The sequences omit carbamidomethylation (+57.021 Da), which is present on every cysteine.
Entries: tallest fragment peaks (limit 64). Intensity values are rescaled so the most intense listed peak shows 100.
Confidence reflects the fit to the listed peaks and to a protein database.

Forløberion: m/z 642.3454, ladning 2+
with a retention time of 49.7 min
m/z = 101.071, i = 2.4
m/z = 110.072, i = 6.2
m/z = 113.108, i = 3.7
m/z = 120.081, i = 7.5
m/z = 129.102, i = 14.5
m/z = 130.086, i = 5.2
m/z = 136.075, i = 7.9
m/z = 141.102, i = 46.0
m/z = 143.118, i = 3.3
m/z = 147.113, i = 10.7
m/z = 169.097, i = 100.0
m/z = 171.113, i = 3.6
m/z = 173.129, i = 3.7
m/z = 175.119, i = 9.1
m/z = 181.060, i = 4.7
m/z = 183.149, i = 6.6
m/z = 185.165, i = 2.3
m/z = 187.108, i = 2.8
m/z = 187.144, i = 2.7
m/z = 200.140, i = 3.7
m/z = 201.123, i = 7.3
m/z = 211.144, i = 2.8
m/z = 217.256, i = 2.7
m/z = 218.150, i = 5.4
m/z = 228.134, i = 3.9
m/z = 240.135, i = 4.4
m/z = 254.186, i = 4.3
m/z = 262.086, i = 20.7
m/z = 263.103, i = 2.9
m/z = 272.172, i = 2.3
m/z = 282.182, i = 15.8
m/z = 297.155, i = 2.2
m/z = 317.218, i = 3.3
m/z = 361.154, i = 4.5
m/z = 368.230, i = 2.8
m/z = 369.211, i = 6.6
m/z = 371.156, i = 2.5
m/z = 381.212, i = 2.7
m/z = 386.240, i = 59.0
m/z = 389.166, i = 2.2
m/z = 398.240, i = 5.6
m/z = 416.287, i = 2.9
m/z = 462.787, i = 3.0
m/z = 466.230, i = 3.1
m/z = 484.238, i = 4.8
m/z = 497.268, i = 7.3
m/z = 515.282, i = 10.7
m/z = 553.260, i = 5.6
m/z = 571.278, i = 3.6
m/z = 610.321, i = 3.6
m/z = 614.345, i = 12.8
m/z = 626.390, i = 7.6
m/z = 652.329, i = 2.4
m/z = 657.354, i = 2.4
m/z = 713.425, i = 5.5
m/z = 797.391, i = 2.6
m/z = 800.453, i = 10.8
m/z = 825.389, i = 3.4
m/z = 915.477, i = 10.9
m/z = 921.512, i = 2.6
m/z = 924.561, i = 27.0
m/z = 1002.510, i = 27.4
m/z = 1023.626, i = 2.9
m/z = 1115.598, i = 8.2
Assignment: (+26)-AAISDSVVEPAAK 90%
Mods: an acetaldehyde adduct on the N-terminus
Monoisotopic mass: 1282.6769 Da
Precursor error: -0.5 ppm
Bond coverage: 10 of 12
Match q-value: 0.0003
Protein match: Villin-1 (Vil1, Q62468)
Location: 238-250
Ions assigned:
m/z 129.102: y1-18
m/z 130.086: y1-17
m/z 141.102: a2
m/z 147.113: y1
m/z 169.097: b2
m/z 187.108: internal SV
m/z 200.140: y2-18
m/z 201.123: y2-17
m/z 218.150: y2
m/z 240.135: internal PAA
m/z 254.186: a3
m/z 282.182: b3
m/z 368.230: y4-18
m/z 369.211: b4
m/z 386.240: y4
m/z 389.166: internal SDSV
m/z 466.230: b5-18
m/z 484.238: b5
m/z 497.268: y5-18
m/z 515.282: y5
m/z 553.260: b6-18
m/z 571.278: b6
m/z 614.345: y6
m/z 652.329: b7-18
m/z 713.425: y7
m/z 800.453: y8
m/z 915.477: y9
m/z 1002.510: y10
m/z 1115.598: y11

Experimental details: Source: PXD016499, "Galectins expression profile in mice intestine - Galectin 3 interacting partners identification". Biological source: Mus musculus. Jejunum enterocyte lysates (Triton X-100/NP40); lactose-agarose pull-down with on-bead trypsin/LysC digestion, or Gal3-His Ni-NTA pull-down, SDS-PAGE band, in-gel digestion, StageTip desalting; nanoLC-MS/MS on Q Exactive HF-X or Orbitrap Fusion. Experimental condition: strain: C57BL/6; material: jejunum enterocytes. The protease used was trypsin. For these spectra the fragmentation method was HCD.